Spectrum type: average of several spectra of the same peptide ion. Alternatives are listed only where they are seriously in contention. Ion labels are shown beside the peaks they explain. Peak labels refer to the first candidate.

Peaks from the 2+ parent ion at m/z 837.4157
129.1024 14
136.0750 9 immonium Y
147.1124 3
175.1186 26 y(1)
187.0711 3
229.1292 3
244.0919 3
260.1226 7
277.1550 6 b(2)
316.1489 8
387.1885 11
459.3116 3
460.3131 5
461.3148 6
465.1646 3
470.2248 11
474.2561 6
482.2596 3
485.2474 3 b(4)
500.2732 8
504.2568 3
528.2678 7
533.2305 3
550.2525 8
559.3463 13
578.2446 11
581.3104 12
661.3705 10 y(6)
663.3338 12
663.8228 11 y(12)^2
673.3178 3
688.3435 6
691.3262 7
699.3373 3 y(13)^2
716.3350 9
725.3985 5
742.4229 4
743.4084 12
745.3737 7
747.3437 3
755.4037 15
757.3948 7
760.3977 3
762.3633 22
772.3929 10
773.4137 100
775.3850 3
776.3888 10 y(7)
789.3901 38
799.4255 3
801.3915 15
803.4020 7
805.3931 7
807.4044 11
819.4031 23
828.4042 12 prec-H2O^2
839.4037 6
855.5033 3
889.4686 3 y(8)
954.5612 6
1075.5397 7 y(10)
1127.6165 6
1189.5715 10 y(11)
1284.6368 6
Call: YLAHNGEIN[+0.9840]TITGNR
Probability: 85%
Runners-up: YLAHNGEINTITGN[+0.9840]R 10%
Same sequence; the site is what is uncertain.
PTMs: deamidation on N9
Calculated monoisotopic mass: 1672.8169 Da
Protein match: Glutamate synthase [NADPH] large chain (gltB, P09831)
Location: 234-248
Protein's organism: Escherichia coli

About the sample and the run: Source organism: Escherichia coli. Peptide fragmentation: HCD.